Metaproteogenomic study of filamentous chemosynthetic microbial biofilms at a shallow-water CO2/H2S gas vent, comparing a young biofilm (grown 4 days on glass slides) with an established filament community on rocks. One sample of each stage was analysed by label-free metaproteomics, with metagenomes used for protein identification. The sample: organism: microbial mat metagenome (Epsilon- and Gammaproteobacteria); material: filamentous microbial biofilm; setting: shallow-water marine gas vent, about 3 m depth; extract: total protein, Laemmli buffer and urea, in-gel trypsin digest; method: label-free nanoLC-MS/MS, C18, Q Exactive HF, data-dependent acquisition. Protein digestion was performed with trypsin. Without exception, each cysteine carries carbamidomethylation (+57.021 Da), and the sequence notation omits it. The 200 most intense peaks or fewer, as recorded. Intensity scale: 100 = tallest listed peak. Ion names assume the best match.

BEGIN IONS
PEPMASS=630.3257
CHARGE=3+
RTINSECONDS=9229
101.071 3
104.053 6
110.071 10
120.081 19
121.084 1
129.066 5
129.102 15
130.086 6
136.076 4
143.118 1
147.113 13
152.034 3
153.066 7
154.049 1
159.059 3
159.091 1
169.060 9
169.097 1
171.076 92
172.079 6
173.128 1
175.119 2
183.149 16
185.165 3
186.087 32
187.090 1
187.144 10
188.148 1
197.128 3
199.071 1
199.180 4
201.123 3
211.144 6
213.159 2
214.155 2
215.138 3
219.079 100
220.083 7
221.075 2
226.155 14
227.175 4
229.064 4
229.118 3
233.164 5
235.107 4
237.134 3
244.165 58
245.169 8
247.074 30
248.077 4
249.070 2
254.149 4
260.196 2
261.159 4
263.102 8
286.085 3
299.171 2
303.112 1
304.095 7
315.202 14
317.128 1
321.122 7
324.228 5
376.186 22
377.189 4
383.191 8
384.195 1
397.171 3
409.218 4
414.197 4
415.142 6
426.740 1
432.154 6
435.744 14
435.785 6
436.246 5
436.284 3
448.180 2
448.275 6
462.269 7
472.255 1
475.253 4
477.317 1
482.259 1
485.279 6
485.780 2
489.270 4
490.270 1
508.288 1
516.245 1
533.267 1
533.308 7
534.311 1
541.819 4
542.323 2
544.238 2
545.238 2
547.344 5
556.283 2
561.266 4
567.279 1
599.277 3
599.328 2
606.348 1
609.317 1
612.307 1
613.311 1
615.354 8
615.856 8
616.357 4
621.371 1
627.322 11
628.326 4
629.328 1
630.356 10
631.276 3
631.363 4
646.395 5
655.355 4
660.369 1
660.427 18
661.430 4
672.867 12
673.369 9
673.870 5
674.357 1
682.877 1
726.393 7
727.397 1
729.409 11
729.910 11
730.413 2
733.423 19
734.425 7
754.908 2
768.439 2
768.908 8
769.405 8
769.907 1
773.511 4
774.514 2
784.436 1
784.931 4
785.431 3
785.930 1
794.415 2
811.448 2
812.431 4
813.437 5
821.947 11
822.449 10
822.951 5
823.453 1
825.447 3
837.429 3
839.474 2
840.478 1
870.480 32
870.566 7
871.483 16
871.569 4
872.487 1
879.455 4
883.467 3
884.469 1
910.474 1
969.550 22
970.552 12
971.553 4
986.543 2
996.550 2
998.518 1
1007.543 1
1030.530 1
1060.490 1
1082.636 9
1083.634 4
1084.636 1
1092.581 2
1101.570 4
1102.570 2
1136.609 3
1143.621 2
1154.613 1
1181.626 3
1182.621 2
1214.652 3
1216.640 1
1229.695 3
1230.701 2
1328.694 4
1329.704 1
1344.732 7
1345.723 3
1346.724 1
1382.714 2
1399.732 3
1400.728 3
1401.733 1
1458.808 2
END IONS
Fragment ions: Imm-Q at 101.07; Imm-M at 104.05; Imm-H at 110.07; Imm-F at 120.08; Imm-F M+1 at 121.08; y1-H2O at 129.10; y1-NH3 at 130.09; y1 at 147.11; int(AP) at 169.10; int(SI-CO) at 173.13; int(IV-CO) at 185.17; int(GQ) at 186.09; int(GQ) M+1 at 187.09; int(SI) at 201.12; int(IV) at 213.16; a2 at 219.08; a2 M+1 at 220.08; y2-H2O at 226.16; b2-H2O at 229.06; int(ID) at 229.12; int(FI-CO) at 233.16; int(DF-CO) at 235.11; int(VH) at 237.13; y2 at 244.17; y2 M+1 at 245.17; b2 at 247.07; b2 M+1 at 248.08; int(FI) at 261.16; int(DF) at 263.10; b3-H2O at 286.09; int(GQI) at 299.17; b3 at 304.10; y3 at 315.20; int(MGQ) at 317.13; int(IDF) at 376.19; int(IDF) M+1 at 377.19; int(HSIA) at 409.22; int(GQID) at 414.20; y8-H2O++ at 426.74; b4 at 432.15; y8++ at 435.74; y8++ M+1 at 436.25; y4 at 462.27; int(DFIV) at 475.25; y9++ at 485.28; y9++ M+1 at 485.78; int(IDFI) at 489.27; int(IDFI) M+1 at 490.27; y5 at 533.31; y5 M+1 at 534.31; y10++ at 541.82; y10++ M+1 at 542.32; y11-H2O++ at 606.35; y11++ at 615.35; y11++ M+1 at 615.86; y11++ M+2 at 616.36; y6 at 646.40; y12++ at 672.87; y12++ M+1 at 673.37; y12++ M+2 at 673.87; y13++ at 729.41; y13++ M+1 at 729.91; y13++ M+2 at 730.41; y7 at 733.42; y7 M+1 at 734.43; y14-H2O++ at 784.44; y14-NH3++ at 784.93; y14-NH3++ M+1 at 785.43; y14-NH3++ M+2 at 785.93; y15-NH3++ at 813.44; y15++ at 821.95; y15++ M+1 at 822.45; y15++ M+2 at 822.95; y15++ M+3 at 823.45; y8 at 870.48; y8 M+1 at 871.48; y8 M+2 at 872.49; y9 at 969.55; y9 M+1 at 970.55; y9 M+2 at 971.55; y10 at 1082.64; y10 M+1 at 1083.63; y10 M+2 at 1084.64; y11 at 1229.70; y11 M+1 at 1230.70; y12 at 1344.73
Suggested sequence: DMGQIDFIVHSIAFAPK
Assignment confidence: near certain
Runners-up: none in contention
Molecular formula: C87H133N21O24S; Bond coverage: 15 of 16; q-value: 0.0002; Precursor neutral mass: 1887.955 Da; Residues whose order the peaks leave open: D1-M2